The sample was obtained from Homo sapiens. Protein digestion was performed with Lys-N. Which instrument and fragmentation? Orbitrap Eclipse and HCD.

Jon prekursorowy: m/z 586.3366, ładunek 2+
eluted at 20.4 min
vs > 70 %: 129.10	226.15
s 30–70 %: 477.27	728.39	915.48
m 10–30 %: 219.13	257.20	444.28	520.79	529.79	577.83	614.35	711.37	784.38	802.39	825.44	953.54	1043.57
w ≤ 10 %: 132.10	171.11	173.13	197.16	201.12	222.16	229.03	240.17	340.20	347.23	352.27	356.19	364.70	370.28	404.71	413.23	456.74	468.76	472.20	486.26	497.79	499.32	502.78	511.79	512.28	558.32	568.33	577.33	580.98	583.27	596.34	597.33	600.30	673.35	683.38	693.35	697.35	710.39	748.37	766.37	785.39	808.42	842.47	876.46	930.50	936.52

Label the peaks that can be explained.
y(1) at 132.10; y(2)-18 at 201.12; y(2) at 219.13; internal-PK at 226.15; b(2)-17 at 240.17; b(2) at 257.20; internal-NPK at 340.20; y(3) at 347.23; b(3)-18 at 352.27; b(6)-17^2 at 356.19; b(6)^2 at 364.70; b(3) at 370.28; b(7)-17^2 at 404.71; b(7)^2 at 413.23; y(4) at 444.28; b(8)-17^2 at 468.76; internal-LEDN at 472.20; b(8)^2 at 477.27; b(4) at 499.32; b(9)-18^2 at 511.79; b(9)-17^2 at 512.28; b(9)^2 at 520.79; y(5) at 558.32; prec-18^2 at 577.33; prec-17^2 at 577.83; b(5)-18 at 596.34; b(5) at 614.35; y(6) at 673.35; b(6)-18 at 710.39; b(6)-17 at 711.37; b(6) at 728.39; y(7)-18 at 784.38; y(7) at 802.39; b(7)-17 at 808.42; b(7) at 825.44; y(8) at 915.48; b(8)-17 at 936.52; b(8) at 953.54; y(9) at 1043.57

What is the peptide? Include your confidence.
1. KKLEDNPKSL, probability 0.99

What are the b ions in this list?
b2, b3, b4, b5, b6, b7, b8 and b9.

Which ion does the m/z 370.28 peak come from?
The ion b(3) gives the peak at m/z 370.28; it corresponds to the first 3 residues (KKL), charge 1+.